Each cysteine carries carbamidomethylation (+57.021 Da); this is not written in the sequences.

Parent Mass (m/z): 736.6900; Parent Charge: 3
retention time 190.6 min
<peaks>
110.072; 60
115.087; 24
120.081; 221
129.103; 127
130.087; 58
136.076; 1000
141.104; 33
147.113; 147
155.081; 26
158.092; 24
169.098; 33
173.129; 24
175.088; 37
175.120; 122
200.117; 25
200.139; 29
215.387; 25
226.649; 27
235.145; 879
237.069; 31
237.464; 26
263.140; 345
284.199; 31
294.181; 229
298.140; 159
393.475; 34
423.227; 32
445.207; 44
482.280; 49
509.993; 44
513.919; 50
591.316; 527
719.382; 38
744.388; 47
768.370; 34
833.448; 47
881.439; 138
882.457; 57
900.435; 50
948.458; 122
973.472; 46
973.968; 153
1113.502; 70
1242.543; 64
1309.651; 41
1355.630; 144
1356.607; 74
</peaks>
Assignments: 147.113 = y1 +K | 294.181 = y2 +F | 423.227 = y3 +E | 591.316 = y5 +PA | 833.448 = y7 +EL | 948.458 = y8 +D | 973.472 = y16^2+ | 263.140 = b2 +VY | 768.370 = b6 | 881.439 = b7 +L | 129.103 = y1-H2O | 130.087 = y1-NH3 | 235.145 = a2 | 141.104 = internal PA-CO | 169.098 = internal PA | 298.140 = internal PAE | 445.207 = internal PAEF | 120.081 = F immonium | 136.076 = Y immonium
Best candidate: VYFSDRLYSEDELPAEFK
Conf.: firm
Modified residues: none
Theoretical neutral mass: 2207.0423 Da
Bond coverage: 9 of 17
Protein: Cilia- and flagella-associated protein 20 (CFAP20, Q9Y6A4)

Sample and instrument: The material is from Homo sapiens. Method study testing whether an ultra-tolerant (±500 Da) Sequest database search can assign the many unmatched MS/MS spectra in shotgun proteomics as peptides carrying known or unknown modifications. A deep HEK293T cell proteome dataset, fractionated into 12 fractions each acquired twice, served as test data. Sample details: strain: HEK293T; material: cells; method: Q Exactive, data-dependent MS/MS. Enzyme used for proteolysis: trypsin. Precursors were fragmented using HCD.